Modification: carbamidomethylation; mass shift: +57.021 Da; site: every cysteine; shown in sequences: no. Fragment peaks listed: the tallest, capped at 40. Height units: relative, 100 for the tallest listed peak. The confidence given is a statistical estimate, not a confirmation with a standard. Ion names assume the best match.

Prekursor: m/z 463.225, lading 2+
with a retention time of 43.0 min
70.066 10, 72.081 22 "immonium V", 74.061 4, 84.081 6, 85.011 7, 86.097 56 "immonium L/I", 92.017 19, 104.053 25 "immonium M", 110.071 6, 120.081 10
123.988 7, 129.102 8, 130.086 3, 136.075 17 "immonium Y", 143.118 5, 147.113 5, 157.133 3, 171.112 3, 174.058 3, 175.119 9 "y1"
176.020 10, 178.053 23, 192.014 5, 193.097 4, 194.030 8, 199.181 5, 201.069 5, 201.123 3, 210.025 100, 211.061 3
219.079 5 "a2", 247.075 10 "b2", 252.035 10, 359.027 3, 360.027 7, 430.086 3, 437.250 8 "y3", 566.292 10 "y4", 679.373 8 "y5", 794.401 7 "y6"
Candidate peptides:
  MDIEYVR - 85%
  something else - 15%
Elemental formula: C40H64N10O13S
Calculated monoisotopic mass: 924.4375 Da
Explained intensity: 38%
Bonds covered: 5 of 6
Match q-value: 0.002
Measured neutral mass: 924.435 Da

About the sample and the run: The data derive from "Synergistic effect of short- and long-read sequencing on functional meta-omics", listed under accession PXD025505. The sample: organism: human gut metagenome; material: feces; clinical group: healthy; extract: protein fraction from sequential DNA/RNA/protein extraction, in-gel tryptic digest. The peptides result from digestion with trypsin. Mass spectrometer: Q Exactive HF.